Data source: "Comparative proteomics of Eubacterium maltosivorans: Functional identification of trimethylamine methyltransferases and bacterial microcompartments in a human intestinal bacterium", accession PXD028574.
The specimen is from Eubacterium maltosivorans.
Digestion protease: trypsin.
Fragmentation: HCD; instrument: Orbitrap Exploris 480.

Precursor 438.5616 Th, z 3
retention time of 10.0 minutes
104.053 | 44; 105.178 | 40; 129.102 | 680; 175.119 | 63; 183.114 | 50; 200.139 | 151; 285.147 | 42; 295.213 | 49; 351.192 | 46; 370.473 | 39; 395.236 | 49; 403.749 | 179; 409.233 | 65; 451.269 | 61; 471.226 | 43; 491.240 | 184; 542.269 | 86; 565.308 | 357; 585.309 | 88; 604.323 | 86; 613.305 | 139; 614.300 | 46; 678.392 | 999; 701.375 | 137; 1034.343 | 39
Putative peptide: ARNEAAPINCVR
Confidence in the match: almost certain
PTMs: none
Formula: C53H92N20O17S
Error: -3.1 ppm
Matched intensity: 23%
Backbone bonds with an ion: 6 of 11
Protein match: Lactate utilization protein (CPZ25_015360, A0A4P9CAM1)
Position in protein: 151-162
Measured neutral mass: 1312.663 Da
Order taken from the database: A1-E4, N9-V11
Peak assignments: y4 (491.24), b6 (613.31), y6 (701.38), a6 (585.31), y5 (604.32), b5 (542.27), y1 (175.12), y6^2 (351.19), b4 (471.23)